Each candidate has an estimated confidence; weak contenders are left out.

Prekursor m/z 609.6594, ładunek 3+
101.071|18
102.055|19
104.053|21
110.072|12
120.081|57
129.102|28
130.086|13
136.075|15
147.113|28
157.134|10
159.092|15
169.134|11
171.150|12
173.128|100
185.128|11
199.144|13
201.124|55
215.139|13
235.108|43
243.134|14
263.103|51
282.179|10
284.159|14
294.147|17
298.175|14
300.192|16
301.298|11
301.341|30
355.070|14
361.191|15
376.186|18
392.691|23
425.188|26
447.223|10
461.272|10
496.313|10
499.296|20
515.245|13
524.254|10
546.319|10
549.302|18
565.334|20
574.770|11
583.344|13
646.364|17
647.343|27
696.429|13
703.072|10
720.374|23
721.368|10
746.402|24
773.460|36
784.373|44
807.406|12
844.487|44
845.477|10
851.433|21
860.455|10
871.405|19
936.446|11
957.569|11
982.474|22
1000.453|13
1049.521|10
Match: TVVVTTILESPYVMM[+15.9949]K
Confidence in the match: very likely
Alternative assignments: TVVVTTILESPYVM[+15.9949]MK [long shot]
The fragments leave the site open.
Modifications: oxidation on M15
Calculated monoisotopic mass: 1825.9569 Da
Precursor mass error: -0.3 ppm
Explained intensity: 42%
Protein: Glutamate receptor 2 (Gria2, P23819)
Protein's organism: Mus musculus
Order not shown by the fragments: T1-V2, V4-L8, P11-Y12
Peak labels under the best match:
102.055  immonium E
104.053  immonium M
129.102  y1-H2O
130.086  y1-NH3
136.075  immonium Y
147.113  y1
173.128  a2
201.124  b2
282.179  b3-H2O
294.147  y2
300.192  b3
361.191  y3-CH4SO
392.691  y6²⁺
425.188  y3
524.254  y4
583.344  b6-H2O
696.429  b7-H2O
720.374  y6-CH4SO
784.373  y6
807.406  y7-CH4SO
871.405  y7
936.446  y8-CH4SO
1000.453  y8
Probable second peptide in the scan: DFLAGGIAAAVSK/2 at m/z 610.34, with b2 263.103, b3 376.186, b4 447.223, y10 844.487, y11 957.569

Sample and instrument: Species: Mus musculus. Sample conditions: strain: C57BL/10J; extract: SDS lysate, MED FASP LysC and trypsin digest. Protease for the digest: trypsin. Mass spectrometer Q Exactive HF, fragmentation HCD.